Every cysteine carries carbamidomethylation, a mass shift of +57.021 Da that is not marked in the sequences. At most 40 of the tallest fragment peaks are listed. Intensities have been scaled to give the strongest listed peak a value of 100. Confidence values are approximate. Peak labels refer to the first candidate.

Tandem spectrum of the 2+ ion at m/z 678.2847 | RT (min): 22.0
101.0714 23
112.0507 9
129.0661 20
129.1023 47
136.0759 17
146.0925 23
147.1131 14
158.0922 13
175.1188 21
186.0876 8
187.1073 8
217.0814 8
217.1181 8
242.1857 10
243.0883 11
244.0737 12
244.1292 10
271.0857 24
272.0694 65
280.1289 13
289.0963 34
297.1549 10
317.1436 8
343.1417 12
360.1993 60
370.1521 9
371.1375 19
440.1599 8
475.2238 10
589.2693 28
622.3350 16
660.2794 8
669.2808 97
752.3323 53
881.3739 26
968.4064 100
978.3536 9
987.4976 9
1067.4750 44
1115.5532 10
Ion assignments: 101.0714 (a1); 136.0759 (Y immonium); 158.0922 (y1-NH3); 175.1188 (y1); 186.0876 (internal GQ); 187.1073 (internal VS); 217.0814 (internal SE); 271.0857 (b2-H2O); 272.0694 (b2-NH3); 289.0963 (b2); 360.1993 (y3); 370.1521 (b3-H2O); 371.1375 (b3-NH3); 475.2238 (y4); 589.2693 (y5); 669.2808 (prec-H2O++); 752.3323 (y6); 881.3739 (y7); 968.4064 (y8); 978.3536 (b8-H2O); 1067.4750 (y9)
Peptide: QCVSEYNDGQR
Est. probability: 0.99
Other contenders: none found
Monoisotopic mass: 1354.5572 Da
Bonds covered: 8 of 10
Source protein: Tenascin-like protein (GL50803_0016477, A8B301)
Order not fixed by the main ion series: Q1-C2, G9-Q10

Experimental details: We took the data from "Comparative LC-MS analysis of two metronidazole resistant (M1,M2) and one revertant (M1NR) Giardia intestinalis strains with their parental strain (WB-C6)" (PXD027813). The biological source of the sample is Giardia lamblia ATCC 50803. Conditions of this sample: material: trophozoite cells; medium: TYI-S-33; strain: WB-C6; genotype: parental, metronidazole sensitive. The proteins had been digested by trypsin. For these measurements the instrument was Q Exactive Plus and fragmentation was done by HCD.